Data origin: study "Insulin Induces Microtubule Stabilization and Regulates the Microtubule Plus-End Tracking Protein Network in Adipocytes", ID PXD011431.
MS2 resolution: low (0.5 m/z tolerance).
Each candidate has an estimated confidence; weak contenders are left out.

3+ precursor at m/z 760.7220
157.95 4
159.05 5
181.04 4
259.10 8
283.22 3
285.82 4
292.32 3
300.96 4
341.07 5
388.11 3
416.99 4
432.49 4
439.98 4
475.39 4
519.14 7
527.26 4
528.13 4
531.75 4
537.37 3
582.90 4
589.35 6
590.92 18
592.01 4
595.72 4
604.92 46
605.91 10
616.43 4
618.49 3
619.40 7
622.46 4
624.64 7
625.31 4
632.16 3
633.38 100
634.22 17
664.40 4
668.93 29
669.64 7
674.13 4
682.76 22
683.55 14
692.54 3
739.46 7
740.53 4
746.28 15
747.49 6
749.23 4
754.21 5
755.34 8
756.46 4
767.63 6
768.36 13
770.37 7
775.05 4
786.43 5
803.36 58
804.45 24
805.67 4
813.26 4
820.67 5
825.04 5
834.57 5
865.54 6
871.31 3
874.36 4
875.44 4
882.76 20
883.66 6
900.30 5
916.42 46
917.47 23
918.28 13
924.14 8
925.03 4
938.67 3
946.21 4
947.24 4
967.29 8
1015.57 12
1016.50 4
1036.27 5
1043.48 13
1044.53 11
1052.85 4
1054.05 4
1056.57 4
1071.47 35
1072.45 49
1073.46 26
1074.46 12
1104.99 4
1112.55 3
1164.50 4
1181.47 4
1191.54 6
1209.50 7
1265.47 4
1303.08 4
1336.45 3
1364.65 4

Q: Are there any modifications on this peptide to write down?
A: Yes, the peptide bears ammonia loss on the N-terminus.

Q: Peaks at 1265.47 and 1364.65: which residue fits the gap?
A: A gap of 99.18 fits valine (V), residue mass 99.07.

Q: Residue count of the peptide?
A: Number of residues: 21.

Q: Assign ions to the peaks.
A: [(633.38, "y6 or b11 2+"), (803.36, "y8"), (1072.45, "y11"), (916.42, "y9"), (604.92, "b10 2+"), (1071.47, "b9"), (668.93, "y19-H2O 3+ or y19-NH3 3+"), (1073.46, "y11 isotope"), (804.45, "y8 isotope"), (917.47, "y9 isotope"), (682.76, "b12 2+"), (882.76, "y17 2+"), (746.28, "y7"), (768.36, "b14 2+"), (1043.48, "a9"), (1015.57, "y10"), (259.10, "b2"), (770.37, "b6"), (739.46, "b13 2+"), (1364.65, "b12"), (1016.50, "y10 isotope"), (1265.47, "b11"), (388.11, "b3")]

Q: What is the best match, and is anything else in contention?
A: [-17.0265]-QFEEPRPGFHGVLGINSVTGR, 0.99

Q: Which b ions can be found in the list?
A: b2, b3, b6, b9, b10, b11, b12, b13 and b14.

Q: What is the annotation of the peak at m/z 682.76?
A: Peak m/z 682.76 -> b12 2+: the first 12 residues (QFEEPRPGFHGV), charge 2+.

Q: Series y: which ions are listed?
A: y7, y8, y9, y10, y11 and y17.